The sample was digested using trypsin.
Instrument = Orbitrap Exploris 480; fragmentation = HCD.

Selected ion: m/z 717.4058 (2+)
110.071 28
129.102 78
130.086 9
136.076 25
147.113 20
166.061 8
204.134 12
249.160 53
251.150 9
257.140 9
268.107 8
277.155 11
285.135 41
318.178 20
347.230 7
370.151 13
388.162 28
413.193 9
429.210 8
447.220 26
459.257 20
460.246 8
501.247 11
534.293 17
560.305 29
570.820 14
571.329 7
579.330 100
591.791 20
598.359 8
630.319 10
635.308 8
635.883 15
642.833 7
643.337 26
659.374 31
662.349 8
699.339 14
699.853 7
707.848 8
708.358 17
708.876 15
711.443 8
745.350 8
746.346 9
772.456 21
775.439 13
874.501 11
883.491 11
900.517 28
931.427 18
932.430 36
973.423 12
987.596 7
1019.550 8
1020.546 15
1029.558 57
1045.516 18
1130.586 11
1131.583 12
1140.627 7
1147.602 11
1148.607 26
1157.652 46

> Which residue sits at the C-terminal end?
K = lysine.

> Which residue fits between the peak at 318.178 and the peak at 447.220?
Gap of 129.042 observed, consistent with residue mass 129.043 for glutamate (E).

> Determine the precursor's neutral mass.
A neutral mass of 1432.797 Da follows from (m/z − 1.00728) × 2.

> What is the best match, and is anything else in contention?
YIKEQIVIENGK
Conf.: 99%

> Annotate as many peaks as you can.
[(129.102, "y1-H2O"), (130.086, "y1-NH3"), (136.076, "immonium Y"), (147.113, "y1"), (204.134, "y2"), (249.160, "a2"), (277.155, "b2"), (318.178, "y3"), (429.210, "y4-H2O"), (447.220, "y4"), (534.293, "b4"), (560.305, "y5"), (570.820, "y10-NH3^2+"), (579.330, "y10^2+"), (659.374, "y6"), (662.349, "b5"), (772.456, "y7"), (775.439, "b6"), (874.501, "b7"), (883.491, "y8-NH3"), (900.517, "y8"), (987.596, "b8"), (1029.558, "y9"), (1140.627, "y10-NH3"), (1157.652, "y10")]

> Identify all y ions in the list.
y1, y2, y3, y4, y5, y6, y7, y8, y9 and y10.

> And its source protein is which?
Na(+)-translocating NADH-quinone reductase subunit C (nqrC, F0RB63, Cellulophaga lytica), residues 79 to 90.